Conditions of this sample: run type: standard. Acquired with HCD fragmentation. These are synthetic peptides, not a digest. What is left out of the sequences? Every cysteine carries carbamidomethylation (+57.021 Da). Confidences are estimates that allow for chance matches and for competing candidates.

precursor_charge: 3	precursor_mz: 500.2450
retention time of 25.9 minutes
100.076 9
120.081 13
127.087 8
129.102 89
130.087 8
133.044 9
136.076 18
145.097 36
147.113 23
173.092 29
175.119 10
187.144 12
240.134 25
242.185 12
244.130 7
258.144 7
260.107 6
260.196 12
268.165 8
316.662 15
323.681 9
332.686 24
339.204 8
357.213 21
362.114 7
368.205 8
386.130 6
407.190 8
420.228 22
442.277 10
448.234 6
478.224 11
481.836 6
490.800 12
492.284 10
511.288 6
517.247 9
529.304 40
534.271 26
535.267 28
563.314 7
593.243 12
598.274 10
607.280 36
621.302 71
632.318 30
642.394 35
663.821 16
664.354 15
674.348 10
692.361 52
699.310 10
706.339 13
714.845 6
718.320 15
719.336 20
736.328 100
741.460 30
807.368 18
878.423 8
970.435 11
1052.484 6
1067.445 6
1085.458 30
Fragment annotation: 147.113 (y1+ +K); 260.196 (y2+ +L); 420.228 (y3+ +C); 534.271 (y4+ +N); 621.302 (y5+ +S); 736.328 (y6+ +D); 807.368 (y7+ +A); 970.435 (y8+ +Y); 1085.458 (y9+ +D); 607.280 (y10++ +K); 663.821 (y11++ +I); 173.092 (b2+ +AT); 692.361 (b6+); 878.423 (b8+ +AD); 129.102 (y1-H2O+); 130.087 (y1-NH3+); 242.185 (y2-H2O+); 517.247 (y4-NH3+); 718.320 (y6-H2O+); 1067.445 (y9-H2O+); 598.274 (y10-H2O++); 268.165 (b3-H2O+); 511.288 (b5-H2O+); 674.348 (b6-H2O+); 145.097 (a2+); 244.130 (KD internal); 357.213 (IKD internal); 362.114 (SNC internal); 407.190 (KDY internal); 133.044 (Imm-C(cam)); 136.076 (Imm-Y)
Ranking:
* ATIKDYADSNCLK - confident, 99%
PTMs: only the fixed ones
Calculated monoisotopic mass: 1497.7133 Da
Probably co-isolated: VCGKAFDSPSLCR, 3+, precursor 499.57. Ions: 175.119 (y1+); 260.107 (b2+); 448.234 (y3+); 535.267 (y4+); 632.318 (y5+); 1052.484 (y9+)